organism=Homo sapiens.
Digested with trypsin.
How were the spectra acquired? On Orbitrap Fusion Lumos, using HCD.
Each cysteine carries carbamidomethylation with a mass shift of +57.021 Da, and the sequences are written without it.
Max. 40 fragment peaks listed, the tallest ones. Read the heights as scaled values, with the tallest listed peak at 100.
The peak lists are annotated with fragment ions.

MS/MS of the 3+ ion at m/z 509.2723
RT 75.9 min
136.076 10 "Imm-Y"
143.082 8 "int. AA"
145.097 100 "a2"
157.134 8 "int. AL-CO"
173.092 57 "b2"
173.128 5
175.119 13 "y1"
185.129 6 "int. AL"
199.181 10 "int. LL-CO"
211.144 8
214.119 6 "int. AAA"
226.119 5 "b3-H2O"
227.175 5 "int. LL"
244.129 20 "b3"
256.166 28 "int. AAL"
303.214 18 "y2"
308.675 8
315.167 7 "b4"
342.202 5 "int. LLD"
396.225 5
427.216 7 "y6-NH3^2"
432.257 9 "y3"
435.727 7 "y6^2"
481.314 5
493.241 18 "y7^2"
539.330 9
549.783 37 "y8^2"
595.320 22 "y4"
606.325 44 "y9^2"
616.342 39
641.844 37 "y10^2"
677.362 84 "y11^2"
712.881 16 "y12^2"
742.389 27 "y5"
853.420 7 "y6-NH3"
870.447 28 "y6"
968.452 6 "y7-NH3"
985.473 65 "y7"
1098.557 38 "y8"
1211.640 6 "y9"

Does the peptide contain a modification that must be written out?
No, none to report.

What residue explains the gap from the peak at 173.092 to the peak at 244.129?
Difference 71.037, in line with alanine (A) (residue mass 71.037).

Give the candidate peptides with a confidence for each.
TAAALLDQFYEKR (near certain, 99%)

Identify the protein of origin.
Sushi repeat-containing protein SRPX (SRPX, P78539), residues 328 to 340.